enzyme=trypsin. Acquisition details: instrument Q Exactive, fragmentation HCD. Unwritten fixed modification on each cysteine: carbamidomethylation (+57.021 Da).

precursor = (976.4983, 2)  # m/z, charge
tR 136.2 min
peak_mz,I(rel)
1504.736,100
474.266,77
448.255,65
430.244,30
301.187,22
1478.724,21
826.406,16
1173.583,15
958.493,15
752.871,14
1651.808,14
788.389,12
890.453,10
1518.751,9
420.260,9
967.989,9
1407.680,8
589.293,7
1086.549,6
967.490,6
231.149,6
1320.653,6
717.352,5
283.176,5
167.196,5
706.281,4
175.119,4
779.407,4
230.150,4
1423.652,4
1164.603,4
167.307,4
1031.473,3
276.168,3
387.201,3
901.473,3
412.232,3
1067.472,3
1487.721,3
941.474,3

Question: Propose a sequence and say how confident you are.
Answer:
1. ATKFPSFSQGLAQDPTTR: 99%

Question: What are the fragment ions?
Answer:
y14: 1504.736
y4: 474.266
b4: 448.255
b4-H2O: 430.244
b3: 301.187
b14: 1478.724
y15²⁺: 826.406
y11: 1173.583
y9: 958.493
y14²⁺: 752.871
y15: 1651.808
y7: 788.389
y16²⁺: 890.453
a4: 420.260
precursor-NH3²⁺: 967.989
y13: 1407.680
y5: 589.293
y10: 1086.549
precursor-H2O²⁺: 967.490
y12: 1320.653
y6: 717.352
b3-H2O: 283.176
y1: 175.119
b7: 779.407
internal TK: 230.150
b11: 1164.603
y2: 276.168
y8: 901.473
y14-NH3: 1487.721
y9-NH3: 941.474

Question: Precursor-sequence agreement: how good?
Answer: That is an error of +1.1 ppm, since the calculated m/z is 976.4972.

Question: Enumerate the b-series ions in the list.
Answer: b3, b4, b7, b11 and b14.

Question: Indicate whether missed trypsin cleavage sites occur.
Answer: Yes, 1: after K3.

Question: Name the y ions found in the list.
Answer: y1, y2, y4, y5, y6, y7, y8, y9, y10, y11, y12, y13, y14, y15 and y16.